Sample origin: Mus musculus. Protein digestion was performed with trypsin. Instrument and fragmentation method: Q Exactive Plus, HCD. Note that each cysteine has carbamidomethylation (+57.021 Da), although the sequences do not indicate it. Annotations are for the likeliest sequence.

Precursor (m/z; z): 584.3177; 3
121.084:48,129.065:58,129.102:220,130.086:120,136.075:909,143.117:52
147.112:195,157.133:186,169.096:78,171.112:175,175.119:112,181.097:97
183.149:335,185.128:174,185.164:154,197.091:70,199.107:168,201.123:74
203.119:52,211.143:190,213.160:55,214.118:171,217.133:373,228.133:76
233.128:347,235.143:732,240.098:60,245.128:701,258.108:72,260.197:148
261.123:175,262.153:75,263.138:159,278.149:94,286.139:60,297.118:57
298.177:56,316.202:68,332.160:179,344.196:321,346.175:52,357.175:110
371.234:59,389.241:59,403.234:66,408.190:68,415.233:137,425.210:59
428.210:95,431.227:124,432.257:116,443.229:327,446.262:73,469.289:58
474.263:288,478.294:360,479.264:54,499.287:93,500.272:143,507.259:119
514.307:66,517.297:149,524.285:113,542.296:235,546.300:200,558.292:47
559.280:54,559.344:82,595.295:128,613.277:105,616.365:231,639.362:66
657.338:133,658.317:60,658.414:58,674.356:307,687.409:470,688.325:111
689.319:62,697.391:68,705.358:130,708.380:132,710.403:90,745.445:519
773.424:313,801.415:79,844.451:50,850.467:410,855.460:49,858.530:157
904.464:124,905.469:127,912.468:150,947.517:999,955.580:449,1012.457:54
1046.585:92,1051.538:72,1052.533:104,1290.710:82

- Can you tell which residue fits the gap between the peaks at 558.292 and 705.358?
  The spacing of 147.066 matches phenylalanine (F), whose residue mass is 147.068.

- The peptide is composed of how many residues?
  Residue count: 15.

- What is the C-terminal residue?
  K, that is, lysine.

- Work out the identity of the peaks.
  129.102 = y1-18 | 130.086 = y1-17 | 136.075 = immonium Y | 147.112 = y1 | 235.143 = a2 | 245.128 = b2-18 | 260.197 = y2 | 263.138 = b2 | 298.177 = int(VPT) | 332.160 = int(PYA) | 344.196 = int(PFV) | 346.175 = int(TPF) | 357.175 = int(VQE) | 389.241 = y3 | 428.210 = int(AVQE) | 431.227 = int(VPYA) | 443.229 = b4-18 | 474.263 = y8^2+ | 499.287 = y4-18 | 500.272 = y4-17 | 507.259 = int(FVPY) | 517.297 = y4 | 542.296 = int(PTPFV) | 558.292 = b5 | 616.365 = y5 | 687.409 = y6 | 688.325 = int(PYAVQE) | 705.358 = b6 | 850.467 = y7 | 947.517 = y8 | 1046.585 = y9 | 1290.710 = y11

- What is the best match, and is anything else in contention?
  YVPTPFVPYAVQELK 99%
Probable second peptide in the scan: VNPLSVLEAVK, 2+, precursor 584.85. Ions: 214.118 = b2 | 446.262 = y4 | 559.344 = y5 | 658.414 = y6 | 745.445 = y7 | 858.530 = y8 | 955.580 = y9